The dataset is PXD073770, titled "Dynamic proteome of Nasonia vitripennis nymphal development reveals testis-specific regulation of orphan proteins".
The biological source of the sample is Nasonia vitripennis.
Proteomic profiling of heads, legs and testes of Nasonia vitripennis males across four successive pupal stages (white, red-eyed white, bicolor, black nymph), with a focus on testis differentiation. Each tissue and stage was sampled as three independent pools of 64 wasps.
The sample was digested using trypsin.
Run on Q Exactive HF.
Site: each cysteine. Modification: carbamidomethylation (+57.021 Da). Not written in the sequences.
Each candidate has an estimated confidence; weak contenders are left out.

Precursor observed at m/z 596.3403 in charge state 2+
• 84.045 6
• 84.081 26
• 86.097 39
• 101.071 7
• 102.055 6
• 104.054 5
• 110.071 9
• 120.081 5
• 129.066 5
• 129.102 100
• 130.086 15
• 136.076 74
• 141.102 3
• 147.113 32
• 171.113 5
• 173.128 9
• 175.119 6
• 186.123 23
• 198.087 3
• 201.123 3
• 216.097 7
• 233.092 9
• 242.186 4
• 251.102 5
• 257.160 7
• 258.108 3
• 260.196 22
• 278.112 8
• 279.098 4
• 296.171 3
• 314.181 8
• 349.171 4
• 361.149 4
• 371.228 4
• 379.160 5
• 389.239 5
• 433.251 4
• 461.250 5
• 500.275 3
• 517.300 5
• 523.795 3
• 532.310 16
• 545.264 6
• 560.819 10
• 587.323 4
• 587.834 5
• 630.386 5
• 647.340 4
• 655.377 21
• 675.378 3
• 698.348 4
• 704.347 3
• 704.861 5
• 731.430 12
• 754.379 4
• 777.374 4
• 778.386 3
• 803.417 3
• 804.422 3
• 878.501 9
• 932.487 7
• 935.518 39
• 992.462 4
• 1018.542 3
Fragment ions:
  147.113 y1 +K
  260.196 y2 +L
  389.239 y3 +E
  517.300 y4 +Q
  630.386 y5 +L
  731.430 y6 +T
  878.501 y7 +F
  935.518 y8 +G
  532.310 y9^2 +K
  560.819 y10^2 +G
  129.066 b2 +AG
  257.160 b3 +K
  314.181 b4 +G
  461.250 b5 +F
  675.378 b7 +TL
  932.487 b9 +QE
  129.102 y1-H2O
  130.086 y1-NH3
  242.186 y2-H2O
  371.228 y3-H2O
  500.275 y4-NH3
  523.795 y9-NH3^2
  296.171 b4-H2O
  545.264 b6-NH3
  101.071 a2
  587.834 precursor-NH3^2
  186.123 int(GK)
  258.108 int(QE)
  84.045 immonium E-H2O
  84.081 immonium K-NH3
  86.097 immonium L/I
  102.055 immonium E
  120.081 immonium F
Candidates:
1) AGKGFTLQELK (secure)
Modified residues: none
Theoretical neutral mass: 1190.6659 Da
Precursor error: +0.1 ppm
Matched intensity: 66%
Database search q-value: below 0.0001
From protein: 60S ribosomal protein L13 (100116342, K7IV97)
Protein positions: 70-80
Organism: Nasonia vitripennis
Neutral mass: 1190.666 Da